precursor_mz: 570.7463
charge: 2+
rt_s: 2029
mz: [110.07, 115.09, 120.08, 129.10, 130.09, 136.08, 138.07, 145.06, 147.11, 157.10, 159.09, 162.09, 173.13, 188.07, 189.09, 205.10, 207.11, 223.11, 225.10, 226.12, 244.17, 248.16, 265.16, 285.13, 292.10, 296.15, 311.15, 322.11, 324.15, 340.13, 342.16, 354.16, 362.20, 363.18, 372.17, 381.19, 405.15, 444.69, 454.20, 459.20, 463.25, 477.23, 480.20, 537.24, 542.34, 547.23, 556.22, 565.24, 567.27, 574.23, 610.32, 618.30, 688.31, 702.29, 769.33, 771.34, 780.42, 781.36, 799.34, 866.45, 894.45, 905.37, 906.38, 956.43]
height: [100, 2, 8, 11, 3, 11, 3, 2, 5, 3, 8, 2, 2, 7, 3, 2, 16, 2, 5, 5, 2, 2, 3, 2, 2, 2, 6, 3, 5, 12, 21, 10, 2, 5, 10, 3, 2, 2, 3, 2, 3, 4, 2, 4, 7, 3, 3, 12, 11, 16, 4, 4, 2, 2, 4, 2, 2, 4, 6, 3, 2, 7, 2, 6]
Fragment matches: y1 205.10, y2 342.16, y4 567.27, y6 769.33, y7 906.38, b3 372.17, b4 459.20, b5 574.23, b7 799.34, y2-H2O 324.15, y7-H2O²⁺ 444.69, b3-H2O 354.16, b5-H2O 556.22, a2 207.11, a7 771.34, int. HS 225.10, int. PQ 226.12, int. FH 285.13, int. HSD-H2O 322.11, int. HSD 340.13, int. PQH 363.18, H immonium 110.07, F immonium 120.08, W immonium 159.09
Hits:
1. SFHSDPQHW, very high
PTMs: none
Elemental formula: C52H65N15O15
Calculated mass: 1139.4785 Da
Precursor error: -0.4 ppm
Intensity explained: 63%
From protein: Specifically androgen-regulated gene protein (SARG, Q9BW04)
Location: 313-321
Organism: Homo sapiens

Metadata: The sample originates from Homo sapiens. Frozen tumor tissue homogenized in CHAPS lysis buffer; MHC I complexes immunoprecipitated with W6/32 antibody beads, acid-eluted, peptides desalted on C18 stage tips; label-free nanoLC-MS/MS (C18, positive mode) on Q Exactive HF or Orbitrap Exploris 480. Conditions of this sample: material: lung tumor tissue; clinical group: non-small cell lung carcinoma; extract: MHC class I immunoprecipitation (W6/32), eluted peptides. Enzyme field: none; sample not digested.